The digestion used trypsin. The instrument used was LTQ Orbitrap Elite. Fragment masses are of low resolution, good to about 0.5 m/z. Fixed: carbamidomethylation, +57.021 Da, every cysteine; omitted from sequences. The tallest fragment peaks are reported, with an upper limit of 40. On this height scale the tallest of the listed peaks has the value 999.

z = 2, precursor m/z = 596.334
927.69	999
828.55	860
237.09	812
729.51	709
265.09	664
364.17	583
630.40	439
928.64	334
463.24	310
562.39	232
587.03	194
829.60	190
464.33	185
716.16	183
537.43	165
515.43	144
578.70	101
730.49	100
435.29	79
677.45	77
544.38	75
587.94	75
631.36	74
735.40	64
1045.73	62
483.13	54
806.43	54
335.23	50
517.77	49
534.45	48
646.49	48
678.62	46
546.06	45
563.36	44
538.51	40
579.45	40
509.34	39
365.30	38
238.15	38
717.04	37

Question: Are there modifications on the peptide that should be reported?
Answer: The answer is no.

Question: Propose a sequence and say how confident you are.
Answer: TYVVVDPTAVK - 99%

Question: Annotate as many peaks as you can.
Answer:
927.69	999 y_9+
828.55	860 y_8+
237.09	812 a_2+
729.51	709 y_7+
265.09	664 b_2+
364.17	583 b_3+
630.40	439 y_6+
928.64	334 y_9+ iso1
463.24	310 b_4+
562.39	232 b_5+
587.03	194 none
829.60	190 y_8+ iso1
464.33	185 none
716.16	183 none
537.43	165 none
515.43	144 y_5+
578.70	101 none
730.49	100 y_7+ iso1
435.29	79 a_4+
677.45	77 b_6+
544.38	75 b_5-H2O+
587.94	75 none
631.36	74 y_6+ iso1
735.40	64 none
1045.73	62 b_10+
483.13	54 none
806.43	54 none
335.23	50 none
517.77	49 none
534.45	48 a_5+
646.49	48 none
678.62	46 none
546.06	45 y_10++
563.36	44 b_5+ iso1
538.51	40 none
579.45	40 none
509.34	39 none
365.30	38 none
238.15	38 none
717.04	37 none

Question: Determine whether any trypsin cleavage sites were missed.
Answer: There are none.

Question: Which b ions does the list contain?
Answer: b2, b3, b4, b5, b6 and b10.

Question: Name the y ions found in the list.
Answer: y5, y6, y7, y8, y9 and y10.

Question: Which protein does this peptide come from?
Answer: Mitochondrial RNA binding complex 1 subunit (Tb03.30P12.70, Q57ZF2), residues 340 to 350.